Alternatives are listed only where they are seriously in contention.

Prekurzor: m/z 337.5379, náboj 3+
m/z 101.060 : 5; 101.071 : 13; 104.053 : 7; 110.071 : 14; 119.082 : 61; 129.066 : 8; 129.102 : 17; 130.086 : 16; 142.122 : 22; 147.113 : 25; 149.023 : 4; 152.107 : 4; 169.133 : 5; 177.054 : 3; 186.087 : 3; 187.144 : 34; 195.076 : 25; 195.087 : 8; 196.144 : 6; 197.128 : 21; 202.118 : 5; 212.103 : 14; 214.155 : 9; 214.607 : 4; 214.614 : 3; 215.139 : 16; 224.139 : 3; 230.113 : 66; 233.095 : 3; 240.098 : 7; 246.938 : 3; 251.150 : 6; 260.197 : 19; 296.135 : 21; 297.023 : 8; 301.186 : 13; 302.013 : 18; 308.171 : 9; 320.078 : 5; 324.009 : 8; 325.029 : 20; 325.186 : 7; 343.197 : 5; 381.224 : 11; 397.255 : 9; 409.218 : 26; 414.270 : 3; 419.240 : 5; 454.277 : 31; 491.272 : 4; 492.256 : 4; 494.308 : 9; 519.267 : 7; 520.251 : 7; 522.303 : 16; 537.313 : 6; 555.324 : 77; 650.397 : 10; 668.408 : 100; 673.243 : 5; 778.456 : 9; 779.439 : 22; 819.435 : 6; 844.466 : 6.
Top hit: ITQLTGHLK
Match confidence: secure
PTMs: none | Elemental formula: C45H79N13O13 | Calculated monoisotopic mass: 1009.5920 Da | Share of listed intensity explained: 64% | Bonds covered: 7 of 8 | From protein: Small ribosomal subunit protein uS15 (rpsO, P72866) | Observed mass: 1009.592 Da | Residues whose order the peaks leave open: I1-T2
Assignments: y6 = 668.408; y5 = 555.324; int. TQ = 230.113; a2 = 187.144; y4 = 454.277; int. LTGH = 409.218; y1 = 147.113; y7-17 = 779.439; b2-18 = 197.128; int. TGH = 296.135; y2 = 260.197; y1-18 = 129.102; y1-17 = 130.086; b2 = 215.139; immonium H = 110.071; int. TQ-18 = 212.103; immonium Q = 101.071; y6-18 = 650.397; y3 = 397.255; int. GHL = 308.171; y7-18 = 778.456; int. GH = 195.087; b3-18 = 325.186; int. HL = 251.150; y5-18 = 537.313; b3 = 343.197; int. TQ-28 = 202.118

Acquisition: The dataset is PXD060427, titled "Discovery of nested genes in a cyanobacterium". organism=Synechocystis sp. PCC 6803. Recorded for this sample: strain: PCC 6803 wild type; material: cells; genotype: wild type carrying rhamnose-inducible FLAG-tagged protein plasmid; medium: CD medium, high-density cultivation; time: 24 h after rhamnose induction; extract: anti-FLAG co-immunoprecipitation eluate. Peptides were produced with trypsin as the protease. The instrument used was Q Exactive HF. The software merged each recognised isotope cluster into one peak at charge 1.